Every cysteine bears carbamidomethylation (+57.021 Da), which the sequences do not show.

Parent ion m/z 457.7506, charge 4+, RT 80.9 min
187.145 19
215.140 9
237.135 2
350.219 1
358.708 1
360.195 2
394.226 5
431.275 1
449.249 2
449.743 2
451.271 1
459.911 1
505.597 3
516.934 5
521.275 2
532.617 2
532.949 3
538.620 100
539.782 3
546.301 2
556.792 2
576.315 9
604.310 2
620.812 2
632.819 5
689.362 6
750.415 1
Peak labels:
187.15  a2
215.14  b2
237.14  int(VH)
350.22  int(LVH)
358.71  y7²⁺
360.20  y10³⁺
394.23  y8²⁺
431.28  y4
449.25  y9-H2O²⁺
449.74  y9-NH3²⁺
451.27  b4
459.91  y13³⁺
505.60  y14³⁺
521.28  b9²⁺
538.62  y15³⁺
546.30  y5
556.79  b10²⁺
576.32  y16³⁺
604.31  y11²⁺
632.82  y12²⁺
689.36  y13²⁺
750.42  b7
Rank 1: TLVHLGEYQAAVDGARK
Reliability: 0.99
Modified residues: none
Calculated monoisotopic mass: 1826.9639 Da
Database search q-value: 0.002
Observed mass: 1826.973 Da
Peptide ends: one end was not made by the enzyme
Stretches of unproven order: Y8-Q9, A11-V12, G14-K17

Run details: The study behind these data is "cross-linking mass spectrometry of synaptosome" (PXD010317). Organism(s): Mus musculus. Experimental condition: run type: fraction series; strain: C57BL/6; material: cerebellum; extract: synaptosome fraction; treatment: DSSO cross-linking; fraction: SCX fraction 19. The protease used was trypsin. The fragmentation method was CID, and the measurements were made on LTQ Orbitrap Elite.